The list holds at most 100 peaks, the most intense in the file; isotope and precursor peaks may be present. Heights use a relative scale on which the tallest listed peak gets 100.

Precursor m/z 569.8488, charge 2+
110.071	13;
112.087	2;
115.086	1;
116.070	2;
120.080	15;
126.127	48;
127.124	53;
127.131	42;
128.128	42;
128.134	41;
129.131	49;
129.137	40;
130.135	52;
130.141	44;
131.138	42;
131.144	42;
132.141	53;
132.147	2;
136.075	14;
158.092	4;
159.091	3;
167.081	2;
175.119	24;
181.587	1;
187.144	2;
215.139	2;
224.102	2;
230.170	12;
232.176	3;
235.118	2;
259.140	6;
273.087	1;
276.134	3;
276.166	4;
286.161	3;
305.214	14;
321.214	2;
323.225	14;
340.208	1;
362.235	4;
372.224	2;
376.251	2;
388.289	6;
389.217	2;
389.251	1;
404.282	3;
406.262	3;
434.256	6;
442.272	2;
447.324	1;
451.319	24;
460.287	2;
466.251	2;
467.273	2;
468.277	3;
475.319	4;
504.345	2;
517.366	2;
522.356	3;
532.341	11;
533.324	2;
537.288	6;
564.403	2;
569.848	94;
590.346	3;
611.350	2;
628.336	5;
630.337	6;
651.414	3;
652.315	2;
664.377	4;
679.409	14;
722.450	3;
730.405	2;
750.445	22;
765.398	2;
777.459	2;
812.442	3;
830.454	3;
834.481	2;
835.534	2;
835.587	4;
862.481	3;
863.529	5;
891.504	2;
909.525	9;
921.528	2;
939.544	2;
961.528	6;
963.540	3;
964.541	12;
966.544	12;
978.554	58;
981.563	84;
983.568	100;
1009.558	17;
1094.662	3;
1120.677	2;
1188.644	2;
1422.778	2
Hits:
1. (+304.21)-GIGFAITR | very high, 99%
Modified residues: a TMTpro tag on the N-terminus
Molecular formula: C46[13C]7H88N12[15N]2O13
Monoisotopic mass: 1137.6831 Da
Backbone bonds with an ion: 7 of 7
Measured neutral mass: 1137.683 Da
Order not shown by the fragments: none
What each peak is:
y(1) 175.12
y(2) 276.17
y(3) 389.25
y(4) 460.29
y(6) 664.38
y(7) 777.46
b(1) 362.24
b(2) 475.32
b(3) 532.34
b(4) 679.41
b(5) 750.45
b(6) 863.53
y(1)-NH3 158.09
y(2)-NH3 259.14
y(3)-NH3 372.22
y(4)-H2O 442.27
a(2) 447.32
a(3) 504.35
a(4) 651.41
a(5) 722.45
a(6) 835.53
parent^2 569.85
Imm-R-NH3 112.09
Imm-F 120.08
intact tag 305.21
tag reporter 126.13
tag reporter 127.12
tag reporter 127.13
tag reporter 128.13
tag reporter 128.13
tag reporter 129.13
tag reporter 129.14
tag reporter 130.14
tag reporter 130.14
tag reporter 131.14
tag reporter 131.14
tag reporter 132.14
tag reporter 132.15

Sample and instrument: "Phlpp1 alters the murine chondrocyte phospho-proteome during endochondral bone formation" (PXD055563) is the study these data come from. The sample derives from Mus musculus. Sample details: material: chondrocytes; extract: total protein (unenriched); fraction: 02. Enzymatic digestion was performed using trypsin. The instrument was Orbitrap Fusion Lumos.